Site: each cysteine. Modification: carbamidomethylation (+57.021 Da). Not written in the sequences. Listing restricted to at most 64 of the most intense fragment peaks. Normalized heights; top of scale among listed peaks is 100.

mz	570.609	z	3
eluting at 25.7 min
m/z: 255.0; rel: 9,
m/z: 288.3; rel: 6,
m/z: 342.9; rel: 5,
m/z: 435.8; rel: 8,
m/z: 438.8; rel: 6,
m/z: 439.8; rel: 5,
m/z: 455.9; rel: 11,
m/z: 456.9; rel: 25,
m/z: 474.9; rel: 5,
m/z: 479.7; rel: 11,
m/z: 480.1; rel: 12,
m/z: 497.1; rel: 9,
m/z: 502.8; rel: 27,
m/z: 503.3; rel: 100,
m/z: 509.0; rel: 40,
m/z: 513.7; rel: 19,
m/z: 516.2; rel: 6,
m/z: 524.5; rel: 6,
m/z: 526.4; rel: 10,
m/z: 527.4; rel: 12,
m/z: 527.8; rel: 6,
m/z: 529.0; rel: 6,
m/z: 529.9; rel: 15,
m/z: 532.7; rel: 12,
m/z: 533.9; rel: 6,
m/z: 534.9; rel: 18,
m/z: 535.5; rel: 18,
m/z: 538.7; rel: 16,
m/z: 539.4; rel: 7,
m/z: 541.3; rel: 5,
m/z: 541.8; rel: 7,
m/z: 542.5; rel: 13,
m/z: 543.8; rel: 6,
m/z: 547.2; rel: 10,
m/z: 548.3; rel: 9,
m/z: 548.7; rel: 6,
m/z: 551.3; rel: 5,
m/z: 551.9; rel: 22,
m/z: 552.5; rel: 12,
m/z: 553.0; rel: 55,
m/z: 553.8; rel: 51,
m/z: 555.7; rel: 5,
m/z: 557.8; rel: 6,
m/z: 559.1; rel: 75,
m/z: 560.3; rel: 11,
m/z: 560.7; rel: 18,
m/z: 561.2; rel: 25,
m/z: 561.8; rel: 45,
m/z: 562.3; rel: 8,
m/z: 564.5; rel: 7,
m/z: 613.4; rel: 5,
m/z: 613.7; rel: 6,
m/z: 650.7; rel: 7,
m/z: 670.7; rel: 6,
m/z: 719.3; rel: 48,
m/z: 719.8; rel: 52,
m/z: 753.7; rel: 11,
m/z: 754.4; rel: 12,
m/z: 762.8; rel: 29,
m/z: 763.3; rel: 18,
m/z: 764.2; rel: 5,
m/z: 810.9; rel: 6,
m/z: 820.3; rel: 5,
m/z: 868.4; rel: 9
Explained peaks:
y8^2	526.4
y10^2	613.4
y12^2	719.8
y12^3	480.1
y13^2	762.8
y13^3	509.0
y14^3	547.2
b3-18	255.0
Best match: ANSPDSSYQKQEISR
Probability correct: 98%
Modifications: none | Elemental formula: C70H112N22O28 | Calculated monoisotopic mass: 1708.8016 Da | Intensity explained: 16% | Bonds covered: 5 of 14 | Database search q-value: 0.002 | Neutral mass: 1708.805 Da | Residues the ladder does not order: P4-D5, Y8-R15

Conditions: Sampled organism(s): Arabidopsis thaliana. The study searches for proteins interacting with ARGONAUTE 1 (AGO1) in Arabidopsis seedlings grown under copper deficiency or copper sufficiency. Twin-Strep-tagged AGO1 complexes from independent transgenic lines were affinity purified and identified by tandem MS, with a TST-GFP line as a control for nonspecific binding. The sample: strain: Col-0; material: seedlings; time: 12 days growth; extract: Strep-Tactin affinity purification of TST-AGO1 complexes. The protein sample was treated with trypsin for digestion. Acquisition details: instrument Orbitrap Fusion, fragmentation CID. Fragment m/z values are accurate only to about 0.5.